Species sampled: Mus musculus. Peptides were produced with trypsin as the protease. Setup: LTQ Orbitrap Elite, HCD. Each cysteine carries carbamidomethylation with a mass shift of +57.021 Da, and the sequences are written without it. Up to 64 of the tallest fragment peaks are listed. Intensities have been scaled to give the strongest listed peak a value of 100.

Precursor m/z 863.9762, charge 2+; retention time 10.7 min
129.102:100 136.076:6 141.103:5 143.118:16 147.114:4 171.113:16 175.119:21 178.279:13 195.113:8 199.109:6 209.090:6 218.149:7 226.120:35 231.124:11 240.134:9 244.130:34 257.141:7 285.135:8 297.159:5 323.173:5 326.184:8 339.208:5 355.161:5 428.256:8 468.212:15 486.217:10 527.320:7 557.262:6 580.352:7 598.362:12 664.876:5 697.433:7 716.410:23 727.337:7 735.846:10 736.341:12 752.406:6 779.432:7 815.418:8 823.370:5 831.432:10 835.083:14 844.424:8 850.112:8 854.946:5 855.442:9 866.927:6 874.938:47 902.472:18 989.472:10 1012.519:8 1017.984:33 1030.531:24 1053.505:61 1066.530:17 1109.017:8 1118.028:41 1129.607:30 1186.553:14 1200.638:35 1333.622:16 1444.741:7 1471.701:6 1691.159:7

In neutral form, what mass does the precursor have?
1725.938 Da, where the mass equals 2 times (m/z − 1.00728).

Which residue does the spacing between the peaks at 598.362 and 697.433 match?
The gap amounts to 99.071; the matching residue is valine (V) at residue mass 99.068.

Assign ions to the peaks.
175.119: y1 +R
716.410: y6
831.432: y7 +D
902.472: y8 +A
1030.531: y9 +Q
1129.607: y10 +V
1200.638: y11 +A
664.876: y12^2 +K
171.113: b2 +AV
527.320: b5 +LDK
598.362: b6 +A
697.433: b7 +V
1012.519: y9-H2O
580.352: b6-H2O
143.118: a2
428.256: internal LDKA

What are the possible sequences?
AVLDKAVQADGQVKER, firm, 99%

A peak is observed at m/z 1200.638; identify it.
m/z 1200.638 corresponds to y11, i.e. the last 11 residues (AVQADGQVKER), charge 1+.